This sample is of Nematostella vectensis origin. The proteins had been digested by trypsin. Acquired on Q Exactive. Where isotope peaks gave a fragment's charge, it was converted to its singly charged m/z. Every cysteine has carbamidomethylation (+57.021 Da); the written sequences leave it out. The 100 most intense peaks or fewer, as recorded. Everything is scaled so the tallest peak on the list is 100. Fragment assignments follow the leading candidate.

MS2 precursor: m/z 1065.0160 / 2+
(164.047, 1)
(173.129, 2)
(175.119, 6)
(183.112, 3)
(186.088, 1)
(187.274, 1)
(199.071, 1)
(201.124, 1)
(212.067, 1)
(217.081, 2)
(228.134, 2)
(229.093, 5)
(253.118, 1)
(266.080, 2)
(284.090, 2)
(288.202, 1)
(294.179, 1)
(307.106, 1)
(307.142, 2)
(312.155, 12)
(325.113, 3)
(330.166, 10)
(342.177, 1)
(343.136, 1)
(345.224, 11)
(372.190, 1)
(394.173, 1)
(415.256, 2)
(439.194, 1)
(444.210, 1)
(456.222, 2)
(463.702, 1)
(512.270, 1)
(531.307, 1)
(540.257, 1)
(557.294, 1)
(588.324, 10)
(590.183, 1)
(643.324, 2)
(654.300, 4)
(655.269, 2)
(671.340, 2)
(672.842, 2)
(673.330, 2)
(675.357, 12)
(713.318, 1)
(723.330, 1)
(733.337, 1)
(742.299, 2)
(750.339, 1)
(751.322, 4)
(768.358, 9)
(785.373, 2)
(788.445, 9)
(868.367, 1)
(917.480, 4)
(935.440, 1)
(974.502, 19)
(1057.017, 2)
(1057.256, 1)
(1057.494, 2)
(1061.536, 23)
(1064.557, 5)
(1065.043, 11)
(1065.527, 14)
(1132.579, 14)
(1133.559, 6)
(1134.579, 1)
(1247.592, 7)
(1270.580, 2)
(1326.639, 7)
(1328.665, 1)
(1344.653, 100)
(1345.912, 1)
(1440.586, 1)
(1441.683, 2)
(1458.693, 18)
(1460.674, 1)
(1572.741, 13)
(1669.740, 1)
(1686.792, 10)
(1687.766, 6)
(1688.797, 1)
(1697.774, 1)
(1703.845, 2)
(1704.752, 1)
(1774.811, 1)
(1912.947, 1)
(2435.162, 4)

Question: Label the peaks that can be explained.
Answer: 173.129: a2, 175.119: y1, 183.112: b2-H2O, 199.071: int(SE-H2O), 201.124: b2, 217.081: int(SE), 228.134: int(IN), 229.093: int(NN), 288.202: y2, 312.155: b3-H2O, 330.166: b3, 342.177: int(INN), 343.136: int(NNN), 345.224: y3, 444.210: int(SEIN), 456.222: int(INNN), 531.307: y4, 540.257: b5-NH3, 557.294: b5, 588.324: y5, 654.300: b6-NH3, 671.340: b6, 672.842: y13++, 675.357: y6, 768.358: b7-NH3, 785.373: b7, 788.445: y7, 917.480: y8, 974.502: y9, 1061.536: y10, 1132.579: y11, 1247.592: y12, 1326.639: y13-H2O, 1344.653: y13, 1441.683: y14-NH3, 1458.693: y14, 1572.741: y15, 1669.740: y16-NH3, 1686.792: y16

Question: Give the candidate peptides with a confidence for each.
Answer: ISEINNNPDASGELSGWGLR, probability 99%

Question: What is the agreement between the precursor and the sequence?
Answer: theoretical_mz=1065.0165; error=-0.5 ppm.

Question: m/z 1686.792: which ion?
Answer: What appears at m/z 1686.792 is y16, namely the last 16 residues (NNNPDASGELSGWGLR), charge 1+.

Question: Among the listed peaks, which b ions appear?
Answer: b2, b3, b5, b6 and b7.